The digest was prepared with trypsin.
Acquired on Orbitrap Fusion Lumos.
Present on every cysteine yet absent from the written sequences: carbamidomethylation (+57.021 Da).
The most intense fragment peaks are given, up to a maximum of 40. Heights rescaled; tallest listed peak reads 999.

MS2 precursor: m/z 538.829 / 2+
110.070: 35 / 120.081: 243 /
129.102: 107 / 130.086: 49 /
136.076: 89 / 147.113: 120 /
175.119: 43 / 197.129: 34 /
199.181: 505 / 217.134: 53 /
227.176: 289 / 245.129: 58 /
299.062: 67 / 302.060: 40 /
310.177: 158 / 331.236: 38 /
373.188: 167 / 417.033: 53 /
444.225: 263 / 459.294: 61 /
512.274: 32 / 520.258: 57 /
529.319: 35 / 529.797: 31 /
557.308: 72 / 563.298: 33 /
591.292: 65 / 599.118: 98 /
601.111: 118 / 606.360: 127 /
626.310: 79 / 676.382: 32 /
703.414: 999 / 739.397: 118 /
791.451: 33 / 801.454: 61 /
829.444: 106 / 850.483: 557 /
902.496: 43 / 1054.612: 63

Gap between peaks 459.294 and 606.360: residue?
With a residue mass of 147.068, phenylalanine (F) matches the gap of 147.066.

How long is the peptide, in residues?
It has 9 residues.

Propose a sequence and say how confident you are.
LLFPFQAIK 0.99

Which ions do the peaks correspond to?
120.081	imm. F
129.102	y1-H2O+
130.086	y1-NH3+
147.113	y1+
199.181	a2+
217.134	internal FP-CO
227.176	b2+
245.129	internal FP
331.236	y3+
373.188	internal PFQ
444.225	internal PFQA
459.294	y4+
520.258	internal FPFQ
557.308	internal PFQAI
606.360	y5+
703.414	y6+
850.483	y7+

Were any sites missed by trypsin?
No missed sites.

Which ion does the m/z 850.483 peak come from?
m/z 850.483 is labelled y7+, which refers to the last 7 residues (FPFQAIK), charge 1+.

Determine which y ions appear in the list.
y1, y3, y4, y5, y6 and y7.

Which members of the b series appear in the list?
b2.